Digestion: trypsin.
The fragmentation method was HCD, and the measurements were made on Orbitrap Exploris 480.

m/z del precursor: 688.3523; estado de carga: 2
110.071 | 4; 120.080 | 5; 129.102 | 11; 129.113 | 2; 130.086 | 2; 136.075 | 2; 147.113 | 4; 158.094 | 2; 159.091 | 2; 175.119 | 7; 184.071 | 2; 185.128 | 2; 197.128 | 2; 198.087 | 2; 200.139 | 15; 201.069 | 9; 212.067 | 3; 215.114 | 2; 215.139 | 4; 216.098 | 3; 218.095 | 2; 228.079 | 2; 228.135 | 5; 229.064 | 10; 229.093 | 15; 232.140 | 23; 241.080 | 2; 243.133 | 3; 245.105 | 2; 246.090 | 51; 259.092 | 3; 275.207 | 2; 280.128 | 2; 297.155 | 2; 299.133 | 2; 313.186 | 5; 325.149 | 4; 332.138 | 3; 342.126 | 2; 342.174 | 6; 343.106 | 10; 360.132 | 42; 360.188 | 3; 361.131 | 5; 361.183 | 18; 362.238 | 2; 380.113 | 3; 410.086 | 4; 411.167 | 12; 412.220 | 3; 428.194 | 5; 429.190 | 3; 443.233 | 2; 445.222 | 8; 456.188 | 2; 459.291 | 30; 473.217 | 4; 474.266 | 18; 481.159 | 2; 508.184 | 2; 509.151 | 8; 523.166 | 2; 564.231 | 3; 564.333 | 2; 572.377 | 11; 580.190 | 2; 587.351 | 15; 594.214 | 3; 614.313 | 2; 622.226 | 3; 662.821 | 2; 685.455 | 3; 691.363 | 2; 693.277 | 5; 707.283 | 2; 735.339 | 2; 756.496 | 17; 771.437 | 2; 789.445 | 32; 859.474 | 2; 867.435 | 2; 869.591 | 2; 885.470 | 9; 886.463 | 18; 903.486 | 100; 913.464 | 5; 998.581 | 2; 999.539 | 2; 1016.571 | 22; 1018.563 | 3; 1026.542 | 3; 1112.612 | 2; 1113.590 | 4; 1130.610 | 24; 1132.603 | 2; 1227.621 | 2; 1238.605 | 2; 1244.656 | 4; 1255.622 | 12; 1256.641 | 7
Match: MNNINTTLIEGR - very high
Modified residues: none; Formula: C56H98N18O20S; Theoretical neutral mass: 1374.6925 Da; Intensity explained: 66%; Bond coverage: 10 of 11; Measured neutral mass: 1374.690 Da
Fragment matches: 903.486: y8, 246.090: b2, 360.132: b3, 789.445: y7, 1130.610: y10, 232.140: y2, 1016.571: y9, 886.463: y8-NH3, 361.183: y3, 474.266: y4, 587.351: y5, 200.139: NI-CO internal, 229.093: NN internal, 229.064: b2-NH3, 343.106: b3-NH3, 885.470: y8-H2O, 445.222: a4, 175.119: y1, 342.174: NNI internal, 228.135: NI internal, 473.217: b4, 1113.590: y10-NH3, 1244.656: y11, 215.139: TL internal, 216.098: NT internal, 332.138: a3, 243.133: IE internal, 218.095: a2, 999.539: y9-NH3, 342.126: b3-H2O, 1227.621: y11-NH3, 614.313: y11-NH3^2, 456.188: b4-NH3, 215.114: y2-NH3, 129.113: imm(R), 198.087: NT-H2O internal, 1112.612: y10-H2O, 771.437: y7-H2O, 197.128: TL-H2O internal, 158.094: y1-NH3, 228.079: b2-H2O